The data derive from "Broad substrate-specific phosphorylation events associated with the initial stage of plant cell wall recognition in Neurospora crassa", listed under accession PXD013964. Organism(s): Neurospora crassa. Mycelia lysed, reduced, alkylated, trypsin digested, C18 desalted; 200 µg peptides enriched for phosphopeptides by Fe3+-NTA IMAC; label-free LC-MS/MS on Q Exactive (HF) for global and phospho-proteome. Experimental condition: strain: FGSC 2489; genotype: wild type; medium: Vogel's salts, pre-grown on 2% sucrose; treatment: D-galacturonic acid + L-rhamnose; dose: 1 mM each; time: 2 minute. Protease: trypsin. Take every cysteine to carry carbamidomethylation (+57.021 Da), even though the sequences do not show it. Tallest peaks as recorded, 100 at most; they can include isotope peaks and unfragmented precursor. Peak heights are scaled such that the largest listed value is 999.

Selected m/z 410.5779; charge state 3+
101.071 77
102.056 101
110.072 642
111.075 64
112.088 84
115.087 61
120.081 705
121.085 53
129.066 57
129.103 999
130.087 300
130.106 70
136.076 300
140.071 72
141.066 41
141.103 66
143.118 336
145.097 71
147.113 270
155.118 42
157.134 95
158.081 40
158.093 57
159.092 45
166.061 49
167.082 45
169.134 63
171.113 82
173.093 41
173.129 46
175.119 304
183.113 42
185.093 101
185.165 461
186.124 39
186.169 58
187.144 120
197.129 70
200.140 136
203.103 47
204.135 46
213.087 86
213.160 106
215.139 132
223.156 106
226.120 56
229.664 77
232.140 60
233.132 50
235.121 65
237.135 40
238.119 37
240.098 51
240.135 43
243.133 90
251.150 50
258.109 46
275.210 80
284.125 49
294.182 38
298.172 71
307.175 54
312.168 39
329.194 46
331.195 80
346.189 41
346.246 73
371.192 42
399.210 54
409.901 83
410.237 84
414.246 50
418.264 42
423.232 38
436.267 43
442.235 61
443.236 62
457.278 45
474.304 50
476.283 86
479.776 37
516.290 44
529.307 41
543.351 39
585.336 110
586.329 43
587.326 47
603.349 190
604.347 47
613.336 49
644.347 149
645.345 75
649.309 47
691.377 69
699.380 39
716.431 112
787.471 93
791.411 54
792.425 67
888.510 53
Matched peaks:
* 147.113 = y1 +K
* 275.210 = y2 +K
* 346.246 = y3 +A
* 474.304 = y4 +Q
* 603.349 = y5 +E
* 716.431 = y6 +I
* 787.471 = y7 +A
* 888.510 = y8 +T
* 213.160 = b2 +VI
* 129.103 = y1-H2O
* 130.087 = y1-NH3
* 457.278 = y4-NH3
* 585.336 = y5-H2O
* 185.165 = a2
* 101.071 = Q immonium
* 102.056 = E immonium
* 130.106 = y1-H2O iso1
* 186.169 = a2 iso1
* 604.347 = y5 iso1
First choice: VIETAIEQAKK (prob. 90%)
Monoisotopic mass: 1228.7027 Da; Intensity explained: 32%; Source protein: RNA binding effector protein Scp160 (NCU03897, V5IM50); Protein positions: 1192-1202; Species: Neurospora crassa; Measured neutral mass: 1228.712 Da